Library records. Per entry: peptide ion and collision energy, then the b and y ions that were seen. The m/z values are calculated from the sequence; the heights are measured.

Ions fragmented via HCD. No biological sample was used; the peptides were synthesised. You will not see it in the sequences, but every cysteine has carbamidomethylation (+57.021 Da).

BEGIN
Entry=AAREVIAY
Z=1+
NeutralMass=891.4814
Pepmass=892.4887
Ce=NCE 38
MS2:
143.081 0.492 [b(2)] | 182.081 0.165 [y(1)] | 253.118 0.189 [y(2)] | 299.183 1.000 [b(3)]
428.225 0.819 [b(4)] | 527.294 0.514 [b(5)] | 640.378 0.369 [b(6)] | 711.415 0.216 [b(7)]
750.414 0.138 [y(6)] | 821.452 0.077 [y(7)]
END

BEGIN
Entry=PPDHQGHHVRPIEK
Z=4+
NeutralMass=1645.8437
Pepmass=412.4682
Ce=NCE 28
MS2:
147.113 0.085 [y(1)] | 224.103 0.036 [b(4)^2+] | 288.132 0.051 [b(5)^2+] | 310.140 0.045 [b(3)]
420.211 0.036 [b(11)^3+] | 439.764 0.100 [y(7)^2+] | 446.578 0.149 [y(11)^3+] | 447.199 0.043 [b(4)]
457.906 0.034 [b(12)^3+] | 484.920 0.096 [y(12)^3+] | 500.920 0.164 [b(13)^3+] | 508.293 0.049 [y(8)^2+]
517.271 1.000 [y(13)^3+] | 536.804 0.180 [y(9)^2+] | 600.833 0.070 [y(10)^2+] | 642.393 0.050 [y(5)]
669.363 0.133 [y(11)^2+] | 726.876 0.079 [y(12)^2+] | 741.462 0.067 [y(6)] | 878.521 0.067 [y(7)]
END

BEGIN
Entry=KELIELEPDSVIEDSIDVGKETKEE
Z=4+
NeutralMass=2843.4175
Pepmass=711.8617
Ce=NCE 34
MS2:
148.060 0.907 [y(1)] | 258.145 0.221 [b(2)] | 277.103 0.123 [y(2)] | 383.200 0.037 [y(10)^3+]
405.198 0.264 [y(3)] | 410.706 0.065 [y(7)^2+] | 460.240 0.231 [y(8)^2+] | 484.313 0.346 [b(4)]
506.246 0.255 [y(4)] | 517.754 0.172 [y(9)^2+] | 531.261 0.159 [y(14)^3+] | 534.285 0.031 [b(9)^2+]
574.296 0.152 [y(10)^2+] | 577.801 0.067 [b(10)^2+] | 593.295 0.034 [y(16)^3+] | 613.356 0.804 [b(5)]
617.812 0.296 [y(11)^2+] | 635.288 0.206 [y(5)] | 663.988 0.599 [y(18)^3+] | 675.325 0.610 [y(12)^2+]
726.440 0.722 [b(6)] | 739.846 0.954 [y(13)^2+] | 763.383 0.138 [y(6)] | 796.388 1.000 [y(14)^2+]
820.405 0.612 [y(7)] | 845.923 0.139 [y(15)^2+] | 855.482 0.999 [b(7)] | 889.439 0.226 [y(16)^2+]
919.473 0.281 [y(8)] | 946.952 0.125 [y(17)^2+] | 995.479 0.306 [y(18)^2+] | 1034.500 0.380 [y(9)]
1067.562 0.084 [b(9)] | 1147.584 0.102 [y(10)] | 1154.594 0.180 [b(10)] | 1234.616 0.069 [y(11)]
1253.662 0.116 [b(11)] | 1349.643 0.079 [y(12)]
END

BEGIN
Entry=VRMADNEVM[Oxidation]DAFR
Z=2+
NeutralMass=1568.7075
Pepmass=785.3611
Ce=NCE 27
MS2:
175.119 0.172 [y(1)] | 256.177 0.063 [b(2)] | 393.224 0.809 [y(3)] | 573.281 1.000 [b(5)]
754.355 0.190 [y(6)] | 816.367 0.067 [b(7)] | 915.435 0.040 [b(8)] | 997.441 0.603 [y(8)]
1177.498 0.383 [b(10)] | 1314.545 0.056 [y(11)] | 1395.603 0.038 [b(12)]
END

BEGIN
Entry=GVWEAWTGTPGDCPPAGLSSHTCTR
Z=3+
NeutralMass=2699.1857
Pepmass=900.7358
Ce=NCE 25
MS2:
343.176 0.022 [b(3)] | 472.219 0.034 [b(4)] | 543.256 0.120 [b(5)] | 642.312 0.150 [y(12)^2+]
722.327 0.095 [y(13)^2+] | 729.336 0.028 [b(6)] | 830.383 0.035 [b(7)] | 848.368 0.044 [y(7)]
856.878 1.000 [y(16)^2+] | 907.401 0.114 [y(17)^2+] | 935.912 0.404 [y(18)^2+] | 986.436 0.410 [y(19)^2+]
988.452 0.035 [b(9)] | 1018.473 0.033 [y(9)] | 1079.476 0.402 [y(20)^2+] | 1114.994 0.178 [y(21)^2+]
1179.516 0.075 [y(22)^2+] | 1272.555 0.037 [y(23)^2+] | 1283.616 0.096 [y(12)]
END

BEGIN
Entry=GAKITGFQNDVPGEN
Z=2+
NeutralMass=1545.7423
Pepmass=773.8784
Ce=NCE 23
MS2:
133.061 0.021 [y(1)] | 257.161 0.008 [b(3)] | 262.103 0.017 [y(2)] | 319.125 0.014 [y(3)]
370.245 0.029 [b(4)] | 416.178 1.000 [y(4)] | 471.293 0.030 [b(5)] | 515.246 0.029 [y(5)]
516.759 0.006 [b(10)^2+] | 528.314 0.010 [b(6)] | 566.293 0.006 [b(11)^2+] | 614.820 0.007 [b(12)^2+]
630.273 0.001 [y(6)] | 643.330 0.001 [b(13)^2+] | 675.382 0.037 [b(7)] | 707.852 0.026 [b(14)^2+]
709.849 0.001 [y(13)^2+] | 744.316 0.007 [y(7)] | 803.441 0.022 [b(8)] | 872.374 0.011 [y(8)]
917.484 0.009 [b(9)] | 1032.511 0.037 [b(10)] | 1076.464 0.006 [y(10)] | 1131.579 0.427 [b(11)]
1177.512 0.006 [y(11)] | 1228.632 0.001 [b(12)] | 1285.654 0.010 [b(13)] | 1290.596 0.002 [y(12)]
1414.696 0.010 [b(14)]
END

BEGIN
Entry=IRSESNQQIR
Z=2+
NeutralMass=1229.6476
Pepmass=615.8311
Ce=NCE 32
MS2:
175.119 0.865 [y(1)] | 270.192 0.202 [b(2)] | 408.204 0.302 [b(7)^2+] | 745.395 0.325 [y(6)]
943.459 0.603 [b(8)] | 961.470 1.000 [y(8)] | 1056.543 0.334 [b(9)]
END

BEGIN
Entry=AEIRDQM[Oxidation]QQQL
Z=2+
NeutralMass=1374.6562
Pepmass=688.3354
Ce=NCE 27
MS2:
132.102 0.048 [y(1)] | 201.087 0.325 [b(2)] | 260.160 0.447 [y(2)] | 314.171 0.051 [b(3)]
357.182 0.010 [b(6)^2+] | 388.219 0.105 [y(3)] | 430.700 0.142 [b(7)^2+] | 470.272 0.341 [b(4)]
494.729 0.444 [b(8)^2+] | 516.278 0.051 [y(4)] | 531.753 0.014 [y(8)^2+] | 558.759 1.000 [b(9)^2+]
585.299 0.188 [b(5)] | 588.296 0.019 [y(9)^2+] | 622.788 0.808 [b(10)^2+] | 663.313 0.072 [y(5)]
713.358 0.399 [b(6)] | 791.372 0.010 [y(6)] | 860.393 0.735 [b(7)] | 906.399 0.019 [y(7)]
988.452 0.739 [b(8)] | 1062.500 0.065 [y(8)] | 1116.510 0.917 [b(9)] | 1175.584 0.040 [y(9)]
1244.569 0.039 [b(10)]
END